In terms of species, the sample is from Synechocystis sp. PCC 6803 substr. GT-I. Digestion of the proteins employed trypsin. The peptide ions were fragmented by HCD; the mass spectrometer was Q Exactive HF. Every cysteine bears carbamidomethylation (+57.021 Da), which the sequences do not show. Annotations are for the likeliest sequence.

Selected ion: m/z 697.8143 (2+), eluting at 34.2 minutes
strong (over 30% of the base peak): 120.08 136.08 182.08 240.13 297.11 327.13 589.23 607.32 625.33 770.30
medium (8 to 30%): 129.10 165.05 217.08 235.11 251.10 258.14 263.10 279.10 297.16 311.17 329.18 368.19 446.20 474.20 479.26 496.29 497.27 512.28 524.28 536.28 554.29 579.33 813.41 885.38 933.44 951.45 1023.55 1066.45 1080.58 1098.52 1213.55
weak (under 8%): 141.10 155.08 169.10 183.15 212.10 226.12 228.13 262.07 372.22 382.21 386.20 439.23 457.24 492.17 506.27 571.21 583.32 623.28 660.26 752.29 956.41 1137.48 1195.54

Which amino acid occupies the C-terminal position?
Tyrosine (Y).

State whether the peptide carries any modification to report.
Nope.

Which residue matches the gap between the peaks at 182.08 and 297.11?
Observed difference: 115.03. Matching residue: aspartate (D). Residue mass: 115.03.

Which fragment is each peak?
- y1, 182.08
- y2, 297.11
- y7, 770.30
- y11, 1066.45
- y12, 1137.48
- b2, 258.14
- b3, 329.18
- b5, 497.27
- b6, 554.29
- b7, 625.33
- b11, 951.45
- b12, 1098.52
- b13, 1213.55
- y2-H2O, 279.10
- y7-H2O, 752.29
- b2-H2O, 240.13
- b3-H2O, 311.17
- b5-H2O, 479.26
- b6-H2O, 536.28
- b7-H2O, 607.32
- b11-H2O, 933.44
- b13-H2O, 1195.54
- internal AP-CO, 141.10
- internal PG, 155.08
- internal AP, 169.10
- internal PGG, 212.10
- internal PAG, 226.12
- internal DF-CO, 235.11
- internal DF, 263.10
- internal APAG, 297.16
- internal PGGD, 327.13
- internal PGGDF, 474.20
- internal PGGDFD, 589.23
- imm(F), 120.08
- imm(Y), 136.08

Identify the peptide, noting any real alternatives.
{"EKAPAGAPGGDFDY": "99%"}

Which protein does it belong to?
Chaperonin GroEL 1 (groEL1, Q05972), residues 528 to 541.

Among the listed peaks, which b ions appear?
b2, b3, b5, b6, b7, b11, b12 and b13.